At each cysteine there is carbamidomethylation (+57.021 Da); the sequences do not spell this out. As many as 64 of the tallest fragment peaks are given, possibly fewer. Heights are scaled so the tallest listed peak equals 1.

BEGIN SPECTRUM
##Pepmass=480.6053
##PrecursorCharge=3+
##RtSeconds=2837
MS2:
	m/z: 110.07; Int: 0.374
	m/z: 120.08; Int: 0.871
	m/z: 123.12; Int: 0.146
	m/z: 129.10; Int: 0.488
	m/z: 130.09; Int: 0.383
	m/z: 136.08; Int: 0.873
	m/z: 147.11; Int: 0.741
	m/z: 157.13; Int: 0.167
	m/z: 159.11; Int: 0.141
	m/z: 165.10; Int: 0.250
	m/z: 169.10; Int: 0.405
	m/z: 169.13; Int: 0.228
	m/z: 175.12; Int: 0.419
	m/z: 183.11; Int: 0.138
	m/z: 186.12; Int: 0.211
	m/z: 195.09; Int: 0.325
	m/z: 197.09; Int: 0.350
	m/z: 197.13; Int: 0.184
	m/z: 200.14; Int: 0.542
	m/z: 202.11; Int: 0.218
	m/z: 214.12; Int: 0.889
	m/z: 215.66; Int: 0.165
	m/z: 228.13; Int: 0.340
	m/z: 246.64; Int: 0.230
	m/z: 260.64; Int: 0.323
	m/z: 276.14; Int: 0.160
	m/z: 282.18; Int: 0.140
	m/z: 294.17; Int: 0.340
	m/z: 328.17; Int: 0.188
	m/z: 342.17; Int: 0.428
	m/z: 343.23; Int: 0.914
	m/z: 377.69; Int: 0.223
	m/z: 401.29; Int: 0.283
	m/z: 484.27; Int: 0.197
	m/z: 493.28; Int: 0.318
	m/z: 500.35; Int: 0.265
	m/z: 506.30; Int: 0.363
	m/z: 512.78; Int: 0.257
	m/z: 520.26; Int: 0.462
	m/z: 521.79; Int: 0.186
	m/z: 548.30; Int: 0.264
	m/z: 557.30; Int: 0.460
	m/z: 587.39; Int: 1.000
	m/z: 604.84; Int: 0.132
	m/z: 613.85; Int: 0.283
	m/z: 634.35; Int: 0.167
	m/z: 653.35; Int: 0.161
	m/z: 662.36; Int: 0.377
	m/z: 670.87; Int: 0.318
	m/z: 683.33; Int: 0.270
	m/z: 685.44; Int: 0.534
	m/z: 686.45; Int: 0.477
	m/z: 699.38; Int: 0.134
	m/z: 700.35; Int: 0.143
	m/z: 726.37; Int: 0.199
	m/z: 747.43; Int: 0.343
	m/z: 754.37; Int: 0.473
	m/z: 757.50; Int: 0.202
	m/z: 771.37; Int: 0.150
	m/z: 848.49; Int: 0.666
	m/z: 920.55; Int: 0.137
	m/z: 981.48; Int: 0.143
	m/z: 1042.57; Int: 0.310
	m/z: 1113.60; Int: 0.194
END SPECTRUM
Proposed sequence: VNLAGHTLQYPVK (confident)
Elemental formula: C66H106N18O18
Theoretical neutral mass: 1438.7932 Da
Precursor error: +0.6 ppm
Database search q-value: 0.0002
Fragment assignments:
* 110.07 = immonium H
* 129.10 = y1-H2O
* 130.09 = y1-NH3
* 136.08 = immonium Y
* 147.11 = y1
* 169.13 = int. PV-CO
* 186.12 = a2
* 195.09 = int. GH
* 197.09 = b2-NH3
* 197.13 = int. PV
* 200.14 = int. NL-CO
* 214.12 = b2
* 228.13 = int. NL
* 343.23 = y3
* 484.27 = y8-H2O^2+
* 493.28 = y8^2+
* 506.30 = y4
* 512.78 = y9-H2O^2+
* 521.79 = y9^2+
* 548.30 = y10-H2O^2+
* 557.30 = y10^2+
* 604.84 = y11-H2O^2+
* 613.85 = y11^2+
* 634.35 = y5
* 662.36 = y12-NH3^2+
* 670.87 = y12^2+
* 747.43 = y6
* 848.49 = y7
* 1042.57 = y9
* 1113.60 = y10
Likely also present: RHPEYAVSVLLR, charge 3, m/z 480.61; its peaks: y1 175.12, b2 294.17, y3 401.29, y4 500.35, b4 520.26, y5 587.39, b5 683.33, y6 686.45, b6 754.37, y7 757.50, y8 920.55

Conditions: The proteins were cleaved with trypsin. Acquisition: HCD on Q Exactive HF-X.